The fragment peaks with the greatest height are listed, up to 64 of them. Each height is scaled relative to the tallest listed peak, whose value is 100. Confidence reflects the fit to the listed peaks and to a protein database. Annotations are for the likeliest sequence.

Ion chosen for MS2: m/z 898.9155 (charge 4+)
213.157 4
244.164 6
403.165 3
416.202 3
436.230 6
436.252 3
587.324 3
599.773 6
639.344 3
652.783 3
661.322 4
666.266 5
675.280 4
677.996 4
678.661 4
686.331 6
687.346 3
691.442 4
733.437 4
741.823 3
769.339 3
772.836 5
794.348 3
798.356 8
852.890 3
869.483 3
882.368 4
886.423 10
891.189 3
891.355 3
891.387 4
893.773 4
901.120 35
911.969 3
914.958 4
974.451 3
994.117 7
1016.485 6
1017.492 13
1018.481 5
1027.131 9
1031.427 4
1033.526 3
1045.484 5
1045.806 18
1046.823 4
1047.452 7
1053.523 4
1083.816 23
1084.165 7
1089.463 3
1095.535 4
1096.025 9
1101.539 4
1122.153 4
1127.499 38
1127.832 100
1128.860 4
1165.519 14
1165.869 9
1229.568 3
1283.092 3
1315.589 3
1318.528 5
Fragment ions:
ion	m/z
y2	244.164
y10++	686.331
y14++	886.423
y16++	1016.485
y16+++	677.996
y18++	1095.535
y26+++	1045.484
y27+++	1083.816
y28+++	1127.499
b2	213.157
b11++	652.783
y8-H2O	1101.539
b14-NH3++	772.836
int MDGV	403.165
int PYTAID	661.322
y28+++ M+1	1127.832
Proposed peptide: VIMDGVYNHC(cam)DVSAPYTAIDHDYWFLHEPK
Confidence: fairly confident, 90%
Elemental formula: C164H230N40O48S2; Monoisotopic mass: 3591.6228 Da; Mass error: +2.8 ppm; Share of listed intensity explained: 45%; Measured neutral mass: 3591.633 Da; Order not shown by the fragments: V1-I2, G5-D11, S13-A14, P15-Y16, T17-D20, H21-E28, P29-K30

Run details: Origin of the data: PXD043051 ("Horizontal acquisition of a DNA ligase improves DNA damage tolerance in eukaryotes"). The material is from Adineta vaga. The sample: material: whole animal soluble protein extract. The protease here was trypsin. For these measurements the instrument was timsTOF Pro.